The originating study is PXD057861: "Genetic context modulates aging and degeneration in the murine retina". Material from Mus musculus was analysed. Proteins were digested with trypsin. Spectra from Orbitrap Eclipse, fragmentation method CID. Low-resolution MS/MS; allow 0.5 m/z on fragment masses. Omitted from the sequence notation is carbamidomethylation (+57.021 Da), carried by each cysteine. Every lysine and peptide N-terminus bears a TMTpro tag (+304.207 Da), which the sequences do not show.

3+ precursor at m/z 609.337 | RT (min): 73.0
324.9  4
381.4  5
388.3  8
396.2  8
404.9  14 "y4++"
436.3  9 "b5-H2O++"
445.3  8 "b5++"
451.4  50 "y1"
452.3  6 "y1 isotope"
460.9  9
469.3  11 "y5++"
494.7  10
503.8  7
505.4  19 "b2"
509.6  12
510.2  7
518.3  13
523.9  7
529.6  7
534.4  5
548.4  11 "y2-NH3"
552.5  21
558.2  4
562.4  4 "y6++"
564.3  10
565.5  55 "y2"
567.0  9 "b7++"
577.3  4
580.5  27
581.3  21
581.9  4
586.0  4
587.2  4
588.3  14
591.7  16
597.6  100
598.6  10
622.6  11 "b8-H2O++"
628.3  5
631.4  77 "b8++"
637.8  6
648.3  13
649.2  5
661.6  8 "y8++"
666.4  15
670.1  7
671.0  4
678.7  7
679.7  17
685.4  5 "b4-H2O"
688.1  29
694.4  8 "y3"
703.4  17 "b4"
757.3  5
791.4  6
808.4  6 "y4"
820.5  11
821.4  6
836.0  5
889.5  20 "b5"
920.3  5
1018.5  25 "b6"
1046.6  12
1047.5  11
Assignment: SLPTWENENK (0.99)
Modified residues: only the fixed ones
Share of listed intensity explained: 42%
Bonds covered: 7 of 9
Source protein: Cellular retinoic acid-binding protein 1 (Crabp1, P62965)
Residues: 84-93
Species: Mus musculus
Precursor neutral mass: 1824.989 Da